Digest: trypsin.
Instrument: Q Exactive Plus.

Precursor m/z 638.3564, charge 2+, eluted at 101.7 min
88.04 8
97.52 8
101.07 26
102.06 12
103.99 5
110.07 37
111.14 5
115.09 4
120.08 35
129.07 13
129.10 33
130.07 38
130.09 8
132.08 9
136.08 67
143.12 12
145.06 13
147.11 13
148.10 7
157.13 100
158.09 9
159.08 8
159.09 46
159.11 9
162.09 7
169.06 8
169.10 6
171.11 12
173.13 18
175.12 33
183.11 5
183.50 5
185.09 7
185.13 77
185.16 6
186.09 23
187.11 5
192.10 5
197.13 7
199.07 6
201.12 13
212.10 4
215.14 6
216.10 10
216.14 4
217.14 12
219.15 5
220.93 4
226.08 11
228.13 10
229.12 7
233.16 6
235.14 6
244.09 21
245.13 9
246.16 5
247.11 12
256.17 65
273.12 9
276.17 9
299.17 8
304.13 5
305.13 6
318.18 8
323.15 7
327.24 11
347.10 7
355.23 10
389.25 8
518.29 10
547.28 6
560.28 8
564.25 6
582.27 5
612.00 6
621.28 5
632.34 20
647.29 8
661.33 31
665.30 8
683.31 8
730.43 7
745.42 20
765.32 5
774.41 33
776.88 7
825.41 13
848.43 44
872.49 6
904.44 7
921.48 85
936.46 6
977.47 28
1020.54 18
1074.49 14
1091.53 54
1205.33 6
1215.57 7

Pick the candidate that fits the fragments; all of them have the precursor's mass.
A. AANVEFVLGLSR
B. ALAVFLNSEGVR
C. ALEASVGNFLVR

ALAVFLNSEGVR, labeled B.

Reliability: confident
Fragment matches: 175.12 y1 | 547.28 y5 | 661.33 y6 | 774.41 y7 | 921.48 y8 | 1020.54 y9 | 185.13 b2 | 256.17 b3 | 355.23 b4 | 158.09 y1-NH3 | 157.13 a2 | 327.24 a4 | 318.18 int(AVF) | 102.06 immonium E | 120.08 immonium F